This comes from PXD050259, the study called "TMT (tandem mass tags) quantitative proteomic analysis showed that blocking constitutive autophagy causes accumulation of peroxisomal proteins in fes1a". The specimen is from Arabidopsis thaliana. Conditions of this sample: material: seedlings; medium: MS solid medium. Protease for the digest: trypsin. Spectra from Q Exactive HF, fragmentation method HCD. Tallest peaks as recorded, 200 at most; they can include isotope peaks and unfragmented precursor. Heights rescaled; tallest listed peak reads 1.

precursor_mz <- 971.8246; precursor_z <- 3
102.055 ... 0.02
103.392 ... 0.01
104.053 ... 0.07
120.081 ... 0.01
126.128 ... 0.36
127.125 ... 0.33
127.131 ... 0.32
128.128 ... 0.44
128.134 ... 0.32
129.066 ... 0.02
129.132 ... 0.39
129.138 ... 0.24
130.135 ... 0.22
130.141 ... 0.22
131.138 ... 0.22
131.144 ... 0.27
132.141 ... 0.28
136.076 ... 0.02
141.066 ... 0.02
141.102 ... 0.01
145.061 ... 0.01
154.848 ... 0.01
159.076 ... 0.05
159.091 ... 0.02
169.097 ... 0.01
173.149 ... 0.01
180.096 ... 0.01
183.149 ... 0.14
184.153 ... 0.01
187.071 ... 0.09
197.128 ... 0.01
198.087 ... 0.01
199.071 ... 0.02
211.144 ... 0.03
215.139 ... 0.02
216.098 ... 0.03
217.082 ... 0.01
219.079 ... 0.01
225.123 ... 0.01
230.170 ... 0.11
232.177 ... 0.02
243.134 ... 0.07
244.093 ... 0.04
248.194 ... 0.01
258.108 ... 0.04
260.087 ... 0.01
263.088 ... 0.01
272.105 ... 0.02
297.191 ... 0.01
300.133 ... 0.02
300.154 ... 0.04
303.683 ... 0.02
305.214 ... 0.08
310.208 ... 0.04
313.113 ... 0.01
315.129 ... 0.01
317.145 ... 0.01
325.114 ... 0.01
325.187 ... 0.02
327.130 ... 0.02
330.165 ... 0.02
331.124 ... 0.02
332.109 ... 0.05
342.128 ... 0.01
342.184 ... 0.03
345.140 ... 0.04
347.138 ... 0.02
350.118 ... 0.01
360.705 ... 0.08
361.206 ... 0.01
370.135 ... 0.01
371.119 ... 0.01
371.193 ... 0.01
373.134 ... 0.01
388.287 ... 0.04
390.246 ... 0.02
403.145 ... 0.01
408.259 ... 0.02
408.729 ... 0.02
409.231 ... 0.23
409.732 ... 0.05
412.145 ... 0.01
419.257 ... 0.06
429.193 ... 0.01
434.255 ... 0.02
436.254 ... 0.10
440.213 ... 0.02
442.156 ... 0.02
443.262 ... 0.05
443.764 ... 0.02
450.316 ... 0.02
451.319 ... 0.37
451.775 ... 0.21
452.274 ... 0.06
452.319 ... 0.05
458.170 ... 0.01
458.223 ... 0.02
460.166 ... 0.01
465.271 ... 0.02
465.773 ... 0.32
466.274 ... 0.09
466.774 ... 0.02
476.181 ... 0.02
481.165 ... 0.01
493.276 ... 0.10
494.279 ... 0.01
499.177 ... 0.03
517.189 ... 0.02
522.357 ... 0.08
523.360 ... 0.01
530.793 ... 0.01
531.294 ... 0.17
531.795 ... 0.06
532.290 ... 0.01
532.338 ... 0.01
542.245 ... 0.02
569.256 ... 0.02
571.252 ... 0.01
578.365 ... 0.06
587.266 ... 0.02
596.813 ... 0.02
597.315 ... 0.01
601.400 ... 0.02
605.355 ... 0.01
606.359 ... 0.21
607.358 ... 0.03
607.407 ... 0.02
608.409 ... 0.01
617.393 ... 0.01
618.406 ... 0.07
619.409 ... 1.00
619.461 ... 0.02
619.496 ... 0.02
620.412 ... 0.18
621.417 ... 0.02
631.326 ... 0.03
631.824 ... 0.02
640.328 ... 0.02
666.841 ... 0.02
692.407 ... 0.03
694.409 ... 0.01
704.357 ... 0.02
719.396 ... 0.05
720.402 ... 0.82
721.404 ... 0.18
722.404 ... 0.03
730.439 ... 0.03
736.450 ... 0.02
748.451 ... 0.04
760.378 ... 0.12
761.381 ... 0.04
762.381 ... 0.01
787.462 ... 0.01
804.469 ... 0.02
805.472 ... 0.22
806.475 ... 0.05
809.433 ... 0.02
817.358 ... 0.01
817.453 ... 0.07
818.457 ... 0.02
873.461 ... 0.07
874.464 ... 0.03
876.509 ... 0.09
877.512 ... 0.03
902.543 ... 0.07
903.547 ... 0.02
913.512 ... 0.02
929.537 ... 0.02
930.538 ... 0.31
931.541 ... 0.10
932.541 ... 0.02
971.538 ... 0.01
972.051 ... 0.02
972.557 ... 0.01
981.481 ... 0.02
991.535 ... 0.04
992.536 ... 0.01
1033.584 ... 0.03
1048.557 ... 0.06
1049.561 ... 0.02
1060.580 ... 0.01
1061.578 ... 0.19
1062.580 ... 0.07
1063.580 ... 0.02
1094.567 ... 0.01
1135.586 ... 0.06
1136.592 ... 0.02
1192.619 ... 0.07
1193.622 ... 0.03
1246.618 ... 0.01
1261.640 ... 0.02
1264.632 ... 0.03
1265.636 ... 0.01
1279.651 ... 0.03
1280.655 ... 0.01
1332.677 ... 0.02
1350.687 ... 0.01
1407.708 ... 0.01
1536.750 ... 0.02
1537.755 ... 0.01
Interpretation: [TMTpro]-MGINPIMMSAGELESGN[Deamidated]AGEPAK[TMTpro]
Chance of being right: 0.99
Modifications: a TMTpro tag on the N-terminus, deamidation on N17 and a TMTpro tag on K23
Elemental formula: C111[13C]14H207N27[15N]4O41S3
Calculated monoisotopic mass: 2912.4579 Da
Precursor error: -2.0 ppm
Intensity explained: 76%
Backbone bonds with an ion: 22 of 22
Measured neutral mass: 2912.452 Da
What each peak is:
- y3, 619.409
- b4, 720.402
- reporter ion, 128.128
- reporter ion, 129.132
- y1, 451.319
- reporter ion, 126.128
- reporter ion, 127.125
- reporter ion, 128.134
- reporter ion, 127.131
- b6, 930.538
- reporter ion, 132.141
- reporter ion, 131.144
- reporter ion, 129.138
- y5, 805.472
- reporter ion, 130.141
- reporter ion, 131.138
- reporter ion, 130.135
- b3, 606.359
- b7, 1061.578
- b4 isotope, 721.404
- y3 isotope, 620.412
- int(PI-CO), 183.149
- b1, 436.254
- b6 isotope, 931.541
- b2, 493.276
- int(GE), 187.071
- y6, 876.509
- y2, 522.357
- cleaved tag, 305.214
- imm M, 104.053
- b5, 817.453
- b8, 1192.619
- a6, 902.543
- b7 isotope, 1062.580
- int(EL), 243.134
- a3, 578.365
- y8, 1048.557
- y9, 1135.586
- int(SA), 159.076
- int(MMS-H2O), 332.109
- y5 isotope, 806.475
- y1 isotope, 452.319
- y3++, 310.208
- int(SAGE), 345.140
- y7, 991.535
- int(AGE), 258.108
- int(GN[Deamidated]A), 244.093
- y4, 748.451
- int(GEL), 300.154
- int(SAG), 216.098
- b8 isotope, 1193.622
- a4, 692.407
- int(PIM), 342.184
- int(PI), 211.144
- b9, 1279.651
- b3 isotope, 607.358
- y4-H2O, 730.439
- b4 2nd isotope, 722.404
- y10, 1264.632
- y6 isotope, 877.512
- a7, 1033.584
- imm E, 102.055
- int(EL-CO), 215.139
- int(AG), 129.066
- y8 isotope, 1049.561
- int(SA-H2O), 141.066
- a1, 408.259
- a6 isotope, 903.547
- b12, 1536.750
- b6-NH3, 913.512
- y9 isotope, 1136.592
- int(SGN[Deamidated]A), 331.124
- b5 isotope, 818.457
- y3 2nd isotope, 621.417
- int(INP), 325.187
- b6 2nd isotope, 932.541
- int(MSAG), 347.138
- int(ES-H2O), 199.071
- b10-H2O, 1332.677
- int(LES), 330.165
- b7 2nd isotope, 1063.580
- y3-H2O, 601.400
- b9-H2O, 1261.640
- int(MMS), 350.118
- y2 isotope, 523.360
- b2 isotope, 494.279
- int(PA-CO), 141.102
- int(EL-H2O), 225.123
- y5-H2O, 787.462
- int(ES), 217.082
- int(SGN[Deamidated]), 260.087
- int(N[Deamidated]AGE), 373.134
- int(MM), 263.088
- b9 isotope, 1280.655
- int(PA), 169.097
- int(SG), 145.061
- y7 isotope, 992.536
- b10, 1350.687
- b12 isotope, 1537.755
- b11, 1407.708
- int(AGEL), 371.193
- y10 isotope, 1265.636
- int(PI-CO) isotope, 184.153
- int(SAG-H2O), 198.087
- int(MS), 219.079
- y10-H2O, 1246.618